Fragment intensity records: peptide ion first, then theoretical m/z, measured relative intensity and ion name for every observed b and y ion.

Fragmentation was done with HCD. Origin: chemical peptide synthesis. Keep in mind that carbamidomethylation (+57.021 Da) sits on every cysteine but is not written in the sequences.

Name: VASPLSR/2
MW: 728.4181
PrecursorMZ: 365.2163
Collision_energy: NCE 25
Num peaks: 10
171.113 410 b2
175.119 56 y1
236.648 367 y4(2+)
258.145 193 b3
262.151 55 y2
280.164 231 y5(2+)
375.235 138 y3
472.288 562 y4
559.320 999 y5
630.357 510 y6

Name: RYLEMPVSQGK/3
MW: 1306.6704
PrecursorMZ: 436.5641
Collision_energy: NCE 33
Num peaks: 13
147.113 50 y1
204.134 126 y2
281.653 3 b4(2+)
308.177 222 y6(2+)
320.172 51 b2
332.193 50 y3
419.225 410 y4
433.256 181 b3
518.293 202 y5
562.298 999 b4
615.346 421 y6
693.339 232 b5
746.387 17 y7

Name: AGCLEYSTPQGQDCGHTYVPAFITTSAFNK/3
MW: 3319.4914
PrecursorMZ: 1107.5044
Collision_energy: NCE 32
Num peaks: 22
147.113 72 y1
240.134 96 y4(2+)
261.156 270 y2
289.096 999 b3
402.181 168 b4
408.224 236 y3
479.261 147 y4
531.223 211 b5
566.293 176 y5
667.341 155 y6
694.286 140 b6
768.389 359 y7
881.473 116 y8
957.464 55 y17(2+)
1028.541 107 y9
1171.547 45 y21(2+)
1196.631 904 y11
1220.073 350 y22(2+)
1270.597 101 y23(2+)
1314.113 85 y24(2+)
1395.645 78 y25(2+)
1458.763 122 y13